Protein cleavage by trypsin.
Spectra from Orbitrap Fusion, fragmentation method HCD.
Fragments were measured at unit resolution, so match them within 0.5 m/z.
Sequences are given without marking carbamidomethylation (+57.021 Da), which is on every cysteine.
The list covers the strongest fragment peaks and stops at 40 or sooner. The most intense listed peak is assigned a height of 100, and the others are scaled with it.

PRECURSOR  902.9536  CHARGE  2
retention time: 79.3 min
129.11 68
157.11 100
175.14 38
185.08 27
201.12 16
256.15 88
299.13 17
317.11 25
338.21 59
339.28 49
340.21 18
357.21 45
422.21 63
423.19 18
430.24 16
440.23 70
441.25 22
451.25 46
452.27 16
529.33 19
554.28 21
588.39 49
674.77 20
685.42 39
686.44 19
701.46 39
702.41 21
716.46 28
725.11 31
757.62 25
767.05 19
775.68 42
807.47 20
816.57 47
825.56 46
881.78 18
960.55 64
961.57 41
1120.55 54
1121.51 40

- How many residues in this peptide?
  15 amino acid residues.

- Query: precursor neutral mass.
  Taking the proton mass 1.00728 off the m/z and then multiplying by 2 gives 1803.893 Da.

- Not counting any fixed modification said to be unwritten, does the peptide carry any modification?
  Modified: yes (carbamylation on the N-terminus).

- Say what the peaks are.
  y1 = 175.14; y2 = 338.21; y3 = 451.25; y4 = 588.39; y5 = 701.46; y6 = 816.57; y8 = 960.55; y9 = 1120.55; y11(2+) = 674.77; y12(2+) = 725.11; y13(2+) = 775.68; b1 = 157.11; b2 = 256.15; b3 = 357.21; b6 = 685.42; b4-18 = 440.23; b5-18 = 554.28; a1 = 129.11; a4 = 430.24; b4-18+i = 441.25; b6+i = 686.44; y5+i = 702.41; y8+i = 961.57; y9+i = 1121.51

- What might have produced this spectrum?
  [+43.0058]-IVTTNICGSDLHIYR - highly likely, 90%

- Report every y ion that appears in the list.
  y1, y2, y3, y4, y5, y6, y8, y9, y11, y12 and y13.

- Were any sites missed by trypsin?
  Missed sites: 0.